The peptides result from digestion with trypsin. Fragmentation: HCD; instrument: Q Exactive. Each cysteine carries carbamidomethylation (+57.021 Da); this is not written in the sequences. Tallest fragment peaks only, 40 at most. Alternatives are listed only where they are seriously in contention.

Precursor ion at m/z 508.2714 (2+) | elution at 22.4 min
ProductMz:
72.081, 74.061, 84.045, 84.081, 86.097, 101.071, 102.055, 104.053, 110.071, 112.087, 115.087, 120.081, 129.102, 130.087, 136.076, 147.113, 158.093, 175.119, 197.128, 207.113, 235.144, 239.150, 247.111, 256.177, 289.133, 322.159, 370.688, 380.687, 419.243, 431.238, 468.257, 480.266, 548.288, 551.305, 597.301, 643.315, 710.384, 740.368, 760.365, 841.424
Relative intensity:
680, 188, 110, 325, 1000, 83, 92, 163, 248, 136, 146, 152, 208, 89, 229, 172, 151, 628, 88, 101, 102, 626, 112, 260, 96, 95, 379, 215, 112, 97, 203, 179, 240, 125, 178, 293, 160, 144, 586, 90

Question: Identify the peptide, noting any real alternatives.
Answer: {"VRPDEIMR": "99%"}

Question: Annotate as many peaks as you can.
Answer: 175.119 = y1, 419.243 = y3, 548.288 = y4, 760.365 = y6, 380.687 = y6++, 256.177 = b2, 468.257 = b4, 597.301 = b5, 710.384 = b6, 841.424 = b7, 158.093 = y1-NH3, 289.133 = y2-NH3, 239.150 = b2-NH3, 72.081 = V immonium, 84.045 = E-H2O immonium, 86.097 = L/I immonium, 102.055 = E immonium, 104.053 = M immonium, 112.087 = R-NH3 immonium

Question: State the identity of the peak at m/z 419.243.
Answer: The ion y3 accounts for m/z 419.243: the last 3 residues (IMR), charge 1+.